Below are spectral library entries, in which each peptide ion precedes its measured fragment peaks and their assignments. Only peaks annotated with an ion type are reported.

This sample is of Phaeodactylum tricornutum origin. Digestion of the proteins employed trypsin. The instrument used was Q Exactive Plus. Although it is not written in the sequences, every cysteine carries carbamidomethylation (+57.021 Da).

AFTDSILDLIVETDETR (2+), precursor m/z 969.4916
173.127 6 internal SI-CO
175.118 34 y1
191.117 25 a2
201.123 10 internal SI
219.112 28 b2
276.165 14 y2
286.103 8 internal TDS-H2O
304.114 6 internal TDS
405.208 13 y3
617.290 7 b6-H2O
621.283 11 y5
750.325 34 y6
849.391 60 y7
962.479 58 y8
1075.561 32 y9
1190.591 76 y10
1303.667 100 y11
1416.760 22 y12
Match confidence: very strong

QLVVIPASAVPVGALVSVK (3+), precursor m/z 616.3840
129.102 18 y1-H2O
130.086 12 y1-NH3
147.112 5 y1
159.077 4 internal AS
169.097 9 internal PA
169.133 32 internal VP-CO
185.165 10 internal LV-CO
187.108 5 internal VS
197.128 21 internal VP
213.159 4 internal LV
214.154 6 a2
228.135 6 internal VGA
238.118 32 internal PAS-H2O
242.150 18 b2
254.148 5 internal PVG
256.128 6 internal PAS
282.179 4 internal IPA
324.192 5 b3-NH3
325.186 14 internal PVGA
327.168 6 internal PASA
333.213 11 y3
341.218 16 b3
423.259 18 b4-NH3
426.235 4 internal PASAV
432.283 10 y4
435.276 25 y9(2+)
438.271 22 internal PVGAL
440.288 24 b4
525.376 5 a5
535.358 15 b5-H2O
536.348 10 b5-NH3
537.341 19 internal PVGALV
553.369 48 b5
673.423 37 y7
772.490 19 y8
790.479 13 b8-H2O
808.489 9 b8
851.531 4 y9-H2O
869.544 100 y9
879.522 6 b9
Match confidence: very strong

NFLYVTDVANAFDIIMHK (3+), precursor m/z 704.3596
147.112 10 y1
171.113 3 internal VA
173.128 7 internal VT-CO
183.112 3 internal VT-H2O
186.087 7 internal AN
201.123 14 internal VT
217.081 9 internal TD
229.119 5 internal DI
233.165 5 internal FL-CO
234.123 100 a2
235.144 27 internal YV-CO
249.159 23 internal LY-CO
261.159 3 internal FL
262.118 48 b2
263.140 17 internal YV
266.160 14 y2-H2O
269.106 11 internal MH
277.154 22 internal LY
284.171 21 y2
285.155 9 internal VAN
357.192 8 b3-H2O
358.175 6 b3-NH3
364.185 3 internal YVT
375.202 46 b3
387.185 5 internal TDVA
415.212 27 y3
479.214 9 internal YVTD
528.295 14 y4
538.266 5 b4
641.380 10 y5
738.380 3 b6
756.403 13 y6
903.474 24 y7
974.508 12 y8
1071.523 3 y9-NH3
1088.556 24 y9
1159.589 33 y10
1258.667 6 y11
1259.670 6 y11 isotope
1373.687 9 y12
1474.736 14 y13
Match confidence: very strong

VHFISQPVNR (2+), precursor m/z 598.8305
84.045 20 imm Q-NH3
86.097 28 imm L/I
87.056 5 imm N
101.071 8 imm Q
110.071 45 imm H
112.087 3 imm R-NH3
120.081 14 imm F
158.092 4 y1-NH3
169.133 3 internal PV-CO
175.119 18 y1
197.128 4 internal PV
209.139 23 a2
216.097 3 internal SQ
226.118 2 internal QP
233.164 3 internal FI-CO
237.134 100 b2
257.139 10 internal HF-CO
261.158 3 internal FI
272.134 4 y2-NH3
285.134 17 internal HF
289.161 3 y2
311.170 3 internal PVN
366.190 3 b3-H2O
384.202 43 b3
398.216 3 internal HFI
468.255 12 y4-NH3
485.283 15 y4
549.293 17 y9(2+)
596.319 3 y5-NH3
613.346 5 y5
700.372 35 y6
813.456 47 y7
943.499 4 y8-NH3
960.523 94 y8
Match confidence: very strong

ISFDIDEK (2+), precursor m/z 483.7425
84.045 5 imm E-H2O
84.081 8 imm K-NH3
86.097 100 imm L/I
88.040 2 imm D
102.055 4 imm E
120.081 16 imm F
129.102 11 y1-H2O
130.086 5 y1-NH3
147.112 7 y1
173.128 8 a2
201.123 7 b2
258.141 5 y2-H2O
276.155 6 y2
350.134 4 internal SFD
391.182 4 y3
504.266 3 y4
619.291 3 y5
766.358 3 y6
853.389 6 y7
Match confidence: very strong

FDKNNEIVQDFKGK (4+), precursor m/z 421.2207
88.039 6 imm D
101.071 6 imm Q
102.055 14 imm E
120.080 100 imm F
129.102 47 y1-H2O
130.086 7 y1-NH3
147.112 8 y1
186.123 3 y2-H2O
204.133 10 y2
235.106 3 a2
240.152 4 y4(2+)
332.227 7 y3
343.159 3 internal VQD
352.688 3 y6-H2O(2+)
353.181 4 y6-NH3(2+)
358.134 2 internal NNE
479.296 6 y4
523.286 4 y9-H2O(2+)
594.321 8 y5
704.369 3 y6-H2O
705.352 8 y6-NH3
722.379 7 y6
821.450 3 y7
Match confidence: very strong